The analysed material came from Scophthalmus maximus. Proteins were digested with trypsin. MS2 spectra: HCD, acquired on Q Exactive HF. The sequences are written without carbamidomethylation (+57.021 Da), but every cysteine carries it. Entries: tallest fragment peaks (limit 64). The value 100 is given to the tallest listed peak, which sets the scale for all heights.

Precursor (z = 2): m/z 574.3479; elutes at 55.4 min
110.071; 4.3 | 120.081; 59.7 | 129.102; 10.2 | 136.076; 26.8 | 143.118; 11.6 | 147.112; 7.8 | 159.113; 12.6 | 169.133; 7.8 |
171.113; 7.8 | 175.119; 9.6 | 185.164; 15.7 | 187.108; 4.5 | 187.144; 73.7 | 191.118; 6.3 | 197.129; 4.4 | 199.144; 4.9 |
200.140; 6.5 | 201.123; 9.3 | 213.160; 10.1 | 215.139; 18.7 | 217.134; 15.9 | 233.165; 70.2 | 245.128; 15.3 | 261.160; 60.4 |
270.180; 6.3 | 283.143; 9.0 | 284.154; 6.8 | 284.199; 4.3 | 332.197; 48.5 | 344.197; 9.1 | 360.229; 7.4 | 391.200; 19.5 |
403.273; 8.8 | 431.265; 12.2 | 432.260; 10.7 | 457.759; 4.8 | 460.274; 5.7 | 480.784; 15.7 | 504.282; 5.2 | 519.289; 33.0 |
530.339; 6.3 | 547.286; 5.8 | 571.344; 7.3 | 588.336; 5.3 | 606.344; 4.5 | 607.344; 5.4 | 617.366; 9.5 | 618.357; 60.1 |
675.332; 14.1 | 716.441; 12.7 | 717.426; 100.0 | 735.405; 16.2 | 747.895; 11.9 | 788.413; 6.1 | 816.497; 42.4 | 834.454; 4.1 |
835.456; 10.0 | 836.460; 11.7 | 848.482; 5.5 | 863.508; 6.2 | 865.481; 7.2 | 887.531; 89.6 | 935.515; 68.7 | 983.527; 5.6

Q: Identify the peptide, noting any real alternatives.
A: FLAVVVSSLGR (confidence 99%)

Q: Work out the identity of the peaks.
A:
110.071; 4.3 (?) | 120.081; 59.7 (immonium F) | 129.102; 10.2 (?) | 136.076; 26.8 (?) | 143.118; 11.6 (int(AV-CO)) | 147.112; 7.8 (?) | 159.113; 12.6 (int(VS-CO)) | 169.133; 7.8 (?) |
171.113; 7.8 (int(AV)) | 175.119; 9.6 (y1) | 185.164; 15.7 (?) | 187.108; 4.5 (int(VS)) | 187.144; 73.7 (?) | 191.118; 6.3 (?) | 197.129; 4.4 (?) | 199.144; 4.9 (int(VV)) |
200.140; 6.5 (?) | 201.123; 9.3 (int(SL)) | 213.160; 10.1 (?) | 215.139; 18.7 (?) | 217.134; 15.9 (?) | 233.165; 70.2 (a2) | 245.128; 15.3 (?) | 261.160; 60.4 (b2) |
270.180; 6.3 (int(AVV)) | 283.143; 9.0 (?) | 284.154; 6.8 (?) | 284.199; 4.3 (int(LAV)) | 332.197; 48.5 (b3) | 344.197; 9.1 (?) | 360.229; 7.4 (?) | 391.200; 19.5 (?) |
403.273; 8.8 (a4) | 431.265; 12.2 (b4) | 432.260; 10.7 (y4) | 457.759; 4.8 (?) | 460.274; 5.7 (?) | 480.784; 15.7 (?) | 504.282; 5.2 (?) | 519.289; 33.0 (y5) |
530.339; 6.3 (b5) | 547.286; 5.8 (?) | 571.344; 7.3 (?) | 588.336; 5.3 (?) | 606.344; 4.5 (?) | 607.344; 5.4 (?) | 617.366; 9.5 (?) | 618.357; 60.1 (y6) |
675.332; 14.1 (?) | 716.441; 12.7 (b7) | 717.426; 100.0 (y7) | 735.405; 16.2 (?) | 747.895; 11.9 (?) | 788.413; 6.1 (?) | 816.497; 42.4 (y8) | 834.454; 4.1 (?) |
835.456; 10.0 (?) | 836.460; 11.7 (?) | 848.482; 5.5 (?) | 863.508; 6.2 (?) | 865.481; 7.2 (?) | 887.531; 89.6 (y9) | 935.515; 68.7 (?) | 983.527; 5.6 (?)
Likely co-fragmented peptide: TISLFQAIEK, charge 2, m/z 575.33; its peaks: y1 147.112; b2 215.139; y4 460.274; y5 588.336; y6 735.405; y7 848.482; y8 935.515